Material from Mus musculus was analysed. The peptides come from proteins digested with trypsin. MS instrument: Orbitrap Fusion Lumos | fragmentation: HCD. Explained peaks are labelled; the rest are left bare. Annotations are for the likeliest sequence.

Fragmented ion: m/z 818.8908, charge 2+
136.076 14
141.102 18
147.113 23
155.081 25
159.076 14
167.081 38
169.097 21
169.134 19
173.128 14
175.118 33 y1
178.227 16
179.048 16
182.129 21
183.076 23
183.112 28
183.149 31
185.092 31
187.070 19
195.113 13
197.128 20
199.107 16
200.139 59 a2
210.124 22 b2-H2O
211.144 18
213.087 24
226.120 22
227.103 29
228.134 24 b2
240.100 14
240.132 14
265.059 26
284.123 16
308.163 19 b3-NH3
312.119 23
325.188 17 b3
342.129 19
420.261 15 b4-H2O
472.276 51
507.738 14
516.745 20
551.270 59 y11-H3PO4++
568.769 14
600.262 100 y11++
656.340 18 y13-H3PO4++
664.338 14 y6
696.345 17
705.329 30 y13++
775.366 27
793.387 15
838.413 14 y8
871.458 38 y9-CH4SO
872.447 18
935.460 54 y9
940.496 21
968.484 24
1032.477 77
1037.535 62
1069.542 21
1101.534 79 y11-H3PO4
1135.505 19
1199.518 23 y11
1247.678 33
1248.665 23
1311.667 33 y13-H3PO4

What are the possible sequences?
QVPLPS(ph)PSSM(ox)SAALR (high)

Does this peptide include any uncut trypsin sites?
None were missed.

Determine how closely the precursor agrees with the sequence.
m/z (calc) = 818.8919; error = -1.3 ppm.

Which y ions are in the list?
y1, y6, y8, y9, y11 and y13.